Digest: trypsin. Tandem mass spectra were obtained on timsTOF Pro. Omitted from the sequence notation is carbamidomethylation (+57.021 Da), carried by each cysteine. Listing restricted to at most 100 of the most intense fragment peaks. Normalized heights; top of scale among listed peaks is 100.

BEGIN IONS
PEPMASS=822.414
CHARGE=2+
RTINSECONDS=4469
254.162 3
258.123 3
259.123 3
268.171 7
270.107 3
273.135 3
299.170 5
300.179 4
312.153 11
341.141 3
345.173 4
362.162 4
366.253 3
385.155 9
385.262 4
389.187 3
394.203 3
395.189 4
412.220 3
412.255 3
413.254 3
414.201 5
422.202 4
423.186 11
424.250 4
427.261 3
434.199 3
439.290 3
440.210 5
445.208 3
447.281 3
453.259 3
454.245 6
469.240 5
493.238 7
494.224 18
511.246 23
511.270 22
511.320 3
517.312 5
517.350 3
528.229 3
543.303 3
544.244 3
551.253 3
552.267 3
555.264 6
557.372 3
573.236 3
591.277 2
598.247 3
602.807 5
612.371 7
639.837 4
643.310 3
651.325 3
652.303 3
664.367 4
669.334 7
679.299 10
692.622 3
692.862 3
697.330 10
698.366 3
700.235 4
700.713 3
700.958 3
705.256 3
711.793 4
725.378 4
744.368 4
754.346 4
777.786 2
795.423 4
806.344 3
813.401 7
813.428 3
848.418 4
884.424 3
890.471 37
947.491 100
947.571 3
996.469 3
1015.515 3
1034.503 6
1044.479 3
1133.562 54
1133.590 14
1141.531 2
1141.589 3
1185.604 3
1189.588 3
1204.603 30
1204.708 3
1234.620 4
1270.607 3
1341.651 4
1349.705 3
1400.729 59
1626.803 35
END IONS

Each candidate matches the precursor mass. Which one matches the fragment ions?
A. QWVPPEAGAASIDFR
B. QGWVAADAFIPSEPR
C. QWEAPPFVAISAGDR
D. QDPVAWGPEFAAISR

D; QDPVAWGPEFAAISR. Number of matched b and y ions: 2 for A, 0 for B, 0 for C and 13 for D.

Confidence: high, 99%
Labelled peaks: int AW at 258.123 | int DPV at 312.153 | b3 at 341.141 | b4-H2O at 422.202 | b4-NH3 at 423.186 | b4 at 440.210 | int PEFA at 445.208 | int PVAW at 454.245 | b5-H2O at 493.238 | b5-NH3 at 494.224 | b5 at 511.246 | y5 at 517.312 | y11^2 at 602.807 | y6 at 664.367 | a6 at 669.334 | b6 at 697.330 | b7 at 754.346 | parent-H2O^2 at 813.401 | y8 at 890.471 | y9 at 947.491 | y10 at 1133.562 | y11 at 1204.603 | y13 at 1400.729